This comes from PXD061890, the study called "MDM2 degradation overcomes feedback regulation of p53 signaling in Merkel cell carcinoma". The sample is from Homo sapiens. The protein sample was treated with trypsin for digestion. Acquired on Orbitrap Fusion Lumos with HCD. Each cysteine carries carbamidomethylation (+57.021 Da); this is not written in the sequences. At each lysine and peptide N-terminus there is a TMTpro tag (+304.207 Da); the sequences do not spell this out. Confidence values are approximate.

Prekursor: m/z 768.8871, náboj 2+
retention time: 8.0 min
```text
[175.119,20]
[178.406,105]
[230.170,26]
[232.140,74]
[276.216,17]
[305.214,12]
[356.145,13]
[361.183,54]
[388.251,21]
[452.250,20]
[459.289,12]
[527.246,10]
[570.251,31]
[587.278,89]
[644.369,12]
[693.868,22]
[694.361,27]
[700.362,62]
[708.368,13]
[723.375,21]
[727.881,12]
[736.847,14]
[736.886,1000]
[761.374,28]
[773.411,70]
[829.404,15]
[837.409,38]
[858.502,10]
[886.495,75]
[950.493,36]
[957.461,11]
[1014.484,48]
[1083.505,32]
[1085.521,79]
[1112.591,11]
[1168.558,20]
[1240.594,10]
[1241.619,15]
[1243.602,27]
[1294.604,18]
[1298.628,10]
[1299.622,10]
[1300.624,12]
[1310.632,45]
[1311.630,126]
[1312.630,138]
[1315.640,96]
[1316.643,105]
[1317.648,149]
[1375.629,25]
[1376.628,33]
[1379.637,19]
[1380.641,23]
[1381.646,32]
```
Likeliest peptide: M(+15.99)AGQEIPEEGR, probability 0.99
Precursor error: +1.4 ppm
Protein: WW domain-binding protein 11 (WBP11, Q9Y2W2)
Precursor neutral mass: 1535.760 Da
Residues whose order the peaks leave open: P7-E8
Peak assignments: {"736.886": "p-CH4SO(2+)", "587.278": "y5", "1085.521": "y10", "886.495": "b6-CH4SO", "232.140": "y2", "773.411": "b5-CH4SO", "700.362": "y6", "361.183": "y3", "1014.484": "y9", "837.409": "b5", "950.493": "b6", "570.251": "y5-NH3", "175.119": "y1", "452.250": "b1", "829.404": "y7", "708.368": "b4", "459.289": "b2-CH4SO", "305.214": "tag ion", "644.369": "b4-CH4SO", "957.461": "y8", "1112.591": "b8-CH4SO"}